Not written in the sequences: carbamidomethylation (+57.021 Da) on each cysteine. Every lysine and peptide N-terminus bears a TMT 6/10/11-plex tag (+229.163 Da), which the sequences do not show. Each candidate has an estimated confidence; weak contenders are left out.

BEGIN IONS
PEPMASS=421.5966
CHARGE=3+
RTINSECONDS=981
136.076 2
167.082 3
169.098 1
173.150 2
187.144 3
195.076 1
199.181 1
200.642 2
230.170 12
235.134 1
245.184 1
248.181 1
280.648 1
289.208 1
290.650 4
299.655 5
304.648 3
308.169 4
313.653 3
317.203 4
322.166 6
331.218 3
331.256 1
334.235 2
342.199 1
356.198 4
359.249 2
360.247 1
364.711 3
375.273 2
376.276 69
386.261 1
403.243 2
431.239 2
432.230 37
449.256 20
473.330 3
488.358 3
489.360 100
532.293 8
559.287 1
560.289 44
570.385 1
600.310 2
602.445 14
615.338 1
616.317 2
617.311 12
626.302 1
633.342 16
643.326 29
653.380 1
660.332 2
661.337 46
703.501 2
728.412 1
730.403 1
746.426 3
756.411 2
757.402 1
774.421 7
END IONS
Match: SDQTLLK, confident
Monoisotopic mass: 1261.7647 Da | Error: +2.5 ppm | Explained intensity: 76% | Bonds covered: 6 of 6 | Observed mass: 1261.768 Da | Order not fixed by the main ion series: none
Annotation:
y2+	489.36
y1+	376.28
b4+	661.34
b3+	560.29
b2+	432.23
b4-H2O+	643.33
a4+	633.34
y3+	602.45
intact tag	230.17
a3+	532.29
b5+	774.42
b1+	317.20
a5+	746.43
b5-H2O+	756.41
y1-NH3+	359.25
y2++	245.18
a1+	289.21

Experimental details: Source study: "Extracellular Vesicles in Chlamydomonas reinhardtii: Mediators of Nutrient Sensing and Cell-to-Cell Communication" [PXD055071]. The sample under study is from Chlamydomonas reinhardtii. Sample conditions: material: extracellular vesicles from culture medium. Proteins were digested with trypsin. Instrument and fragmentation method: Orbitrap Fusion, HCD.